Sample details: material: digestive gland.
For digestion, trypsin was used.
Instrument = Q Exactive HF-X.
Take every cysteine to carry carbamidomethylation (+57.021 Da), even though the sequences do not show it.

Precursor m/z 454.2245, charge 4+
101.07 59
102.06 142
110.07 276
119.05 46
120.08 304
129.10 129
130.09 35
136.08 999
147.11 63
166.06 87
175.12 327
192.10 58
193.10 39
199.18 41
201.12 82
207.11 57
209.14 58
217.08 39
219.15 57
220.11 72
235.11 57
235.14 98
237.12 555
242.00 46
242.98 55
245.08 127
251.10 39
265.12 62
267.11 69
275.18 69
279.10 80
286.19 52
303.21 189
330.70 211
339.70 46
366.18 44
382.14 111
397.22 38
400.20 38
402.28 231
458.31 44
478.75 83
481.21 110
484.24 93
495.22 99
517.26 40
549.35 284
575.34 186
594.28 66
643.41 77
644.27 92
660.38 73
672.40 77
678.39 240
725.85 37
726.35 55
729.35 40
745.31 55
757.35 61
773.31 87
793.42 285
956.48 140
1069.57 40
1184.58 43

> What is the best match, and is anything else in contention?
TYVHEDIYDEFVKR
Reliability: very strong, 99%
Close rivals: none found

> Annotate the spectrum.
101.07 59 ?
102.06 142 E immonium
110.07 276 H immonium
119.05 46 ?
120.08 304 F immonium
129.10 129 ?
130.09 35 ?
136.08 999 Y immonium
147.11 63 ?
166.06 87 ?
175.12 327 y1
192.10 58 ?
193.10 39 ?
199.18 41 ?
201.12 82 ?
207.11 57 ?
209.14 58 ?
217.08 39 internal-ED-CO
219.15 57 ?
220.11 72 ?
235.11 57 ?
235.14 98 ?
237.12 555 a2
242.00 46 ?
242.98 55 ?
245.08 127 internal-ED
251.10 39 internal-YD-CO
265.12 62 b2
267.11 69 internal-HE
275.18 69 y4^2+
279.10 80 internal-YD
286.19 52 y2-NH3
303.21 189 y2
330.70 211 y5-H2O^2+
339.70 46 y5^2+
366.18 44 internal-VHE
382.14 111 internal-HED
397.22 38 y6^2+
400.20 38 internal-YVH
402.28 231 y3
458.31 44 ?
478.75 83 y7^2+
481.21 110 internal-VHED
484.24 93 y11^3+
495.22 99 internal-HEDI
517.26 40 y12^3+
549.35 284 y4
575.34 186 ?
594.28 66 ?
643.41 77 ?
644.27 92 ?
660.38 73 y5-H2O
672.40 77 ?
678.39 240 y5
725.85 37 y11^2+
726.35 55 y11^2+ iso1
729.35 40 ?
745.31 55 b6
757.35 61 ?
773.31 87 ?
793.42 285 y6
956.48 140 y7
1069.57 40 y8
1184.58 43 ?